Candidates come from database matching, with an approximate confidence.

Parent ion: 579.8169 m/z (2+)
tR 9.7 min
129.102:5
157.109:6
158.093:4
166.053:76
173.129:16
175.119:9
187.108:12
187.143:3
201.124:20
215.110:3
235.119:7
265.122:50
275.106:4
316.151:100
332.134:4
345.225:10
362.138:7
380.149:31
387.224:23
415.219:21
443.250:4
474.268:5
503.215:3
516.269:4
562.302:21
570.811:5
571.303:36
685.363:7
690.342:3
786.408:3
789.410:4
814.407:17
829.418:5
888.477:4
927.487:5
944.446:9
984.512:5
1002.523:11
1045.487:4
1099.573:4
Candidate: RNVVSEEIGR
Probability correct: 99%
Close rivals: none close
PTMs: none | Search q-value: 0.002 | Observed mass: 1157.619 Da | Order taken from the database: S5-E6
Annotation:
129.102:5 <unassigned>
157.109:6 <y1-H2O>
158.093:4 <y1-NH3>
166.053:76 <unassigned>
173.129:16 <unassigned>
175.119:9 <y1>
187.108:12 <unassigned>
187.143:3 <unassigned>
201.124:20 <unassigned>
215.110:3 <unassigned>
235.119:7 <unassigned>
265.122:50 <unassigned>
275.106:4 <unassigned>
316.151:100 <int VSE>
332.134:4 <unassigned>
345.225:10 <y3>
362.138:7 <unassigned>
380.149:31 <unassigned>
387.224:23 <unassigned>
415.219:21 <int VVSE>
443.250:4 <unassigned>
474.268:5 <y4>
503.215:3 <unassigned>
516.269:4 <unassigned>
562.302:21 <unassigned>
570.811:5 <precursor-H2O++>
571.303:36 <precursor-NH3++>
685.363:7 <b6>
690.342:3 <y6>
786.408:3 <a7>
789.410:4 <y7>
814.407:17 <b7>
829.418:5 <unassigned>
888.477:4 <y8>
927.487:5 <b8>
944.446:9 <unassigned>
984.512:5 <b9>
1002.523:11 <y9>
1045.487:4 <unassigned>
1099.573:4 <unassigned>

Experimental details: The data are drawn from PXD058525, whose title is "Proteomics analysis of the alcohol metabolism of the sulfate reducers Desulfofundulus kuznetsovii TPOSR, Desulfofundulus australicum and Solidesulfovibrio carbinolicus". Sample details: organism: Desulfofundulus kuznetsovii; strain: TPOSR; material: cells; genotype: wild type; treatment: electron donor: lactate (control); dose: 20 mM; time: mid-exponential phase; setting: 55 °C. The digest was prepared with trypsin. The instrument was Orbitrap Exploris 480, and the fragmentation method was HCD.